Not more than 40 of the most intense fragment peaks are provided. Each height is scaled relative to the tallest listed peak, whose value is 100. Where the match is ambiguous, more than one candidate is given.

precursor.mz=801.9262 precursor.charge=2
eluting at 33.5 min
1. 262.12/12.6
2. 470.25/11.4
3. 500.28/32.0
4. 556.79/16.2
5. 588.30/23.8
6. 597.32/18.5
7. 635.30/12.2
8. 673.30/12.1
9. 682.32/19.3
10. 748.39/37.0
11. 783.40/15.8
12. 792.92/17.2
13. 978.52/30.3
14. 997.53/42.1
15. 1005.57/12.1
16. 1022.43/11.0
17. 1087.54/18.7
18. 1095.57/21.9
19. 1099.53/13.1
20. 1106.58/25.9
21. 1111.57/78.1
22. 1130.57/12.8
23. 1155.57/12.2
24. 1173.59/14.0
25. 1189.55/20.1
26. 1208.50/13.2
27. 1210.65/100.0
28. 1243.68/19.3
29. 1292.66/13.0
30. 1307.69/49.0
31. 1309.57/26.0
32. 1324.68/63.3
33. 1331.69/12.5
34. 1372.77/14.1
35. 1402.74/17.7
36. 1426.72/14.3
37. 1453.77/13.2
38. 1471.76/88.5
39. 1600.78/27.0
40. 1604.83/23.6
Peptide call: TELRPGETLNVNFL [99%]
PTMs: none
Monoisotopic mass: 1601.8413 Da
Precursor mass error: -2.2 ppm
Share of listed intensity explained: 47%
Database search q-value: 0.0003
Organism: Homo sapiens
Measured neutral mass: 1601.838 Da
Order taken from the database: T1-E2, L3-R4, P5-E7, T8-L9
What each peak is: {"1210.65": "b11", "1471.76": "b13", "1111.57": "b10", "1324.68": "b12", "997.53": "b9", "500.28": "b4", "597.32": "b11-NH3 2+", "792.92": "parent-H2O 2+", "783.40": "b7", "1372.77": "y12", "262.12": "int NF"}

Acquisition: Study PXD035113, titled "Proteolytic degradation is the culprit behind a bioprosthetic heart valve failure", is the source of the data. Organism(s): Homo sapiens. Digest: trypsin. Acquired on maXis.